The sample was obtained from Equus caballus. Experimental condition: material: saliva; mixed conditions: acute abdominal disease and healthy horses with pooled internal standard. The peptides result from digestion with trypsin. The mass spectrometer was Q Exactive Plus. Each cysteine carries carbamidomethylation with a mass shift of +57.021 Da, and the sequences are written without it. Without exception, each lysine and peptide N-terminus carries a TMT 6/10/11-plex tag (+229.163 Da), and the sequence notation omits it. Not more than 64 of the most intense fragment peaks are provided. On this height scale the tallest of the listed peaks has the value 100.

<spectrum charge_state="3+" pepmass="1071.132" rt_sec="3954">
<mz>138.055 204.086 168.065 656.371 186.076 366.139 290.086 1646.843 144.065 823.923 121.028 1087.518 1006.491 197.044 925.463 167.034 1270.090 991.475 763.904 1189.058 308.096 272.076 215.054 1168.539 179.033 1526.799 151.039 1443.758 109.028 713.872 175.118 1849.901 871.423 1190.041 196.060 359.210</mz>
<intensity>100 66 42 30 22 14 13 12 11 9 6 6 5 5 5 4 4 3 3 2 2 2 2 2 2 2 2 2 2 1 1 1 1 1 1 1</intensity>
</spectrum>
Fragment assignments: 175.118: y1, 656.371: y6, 359.210: b1, 138.055: oxonium HexNAc fragment, 144.065: oxonium HexNAc fragment, 168.065: oxonium HexNAc-2H2O, 186.076: oxonium HexNAc-H2O, 204.086: oxonium HexNAc, 290.086: oxonium NeuGc-H2O, 308.096: oxonium NeuGc, 366.139: oxonium HexHexNAc, 823.923: Y1²⁺, 925.463: Y2²⁺, 1006.491: Y3²⁺, 1087.518: Y4²⁺, 1168.539: Y5²⁺, 1443.758: Y0, 1646.843: Y1, 1849.901: Y2
Top candidate: EN[+1767.6191]ISDPTSPVR, highly likely, 90%
Formula: C125[13C]4H212N21[15N]O71
Monoisotopic mass: 3210.3759 Da
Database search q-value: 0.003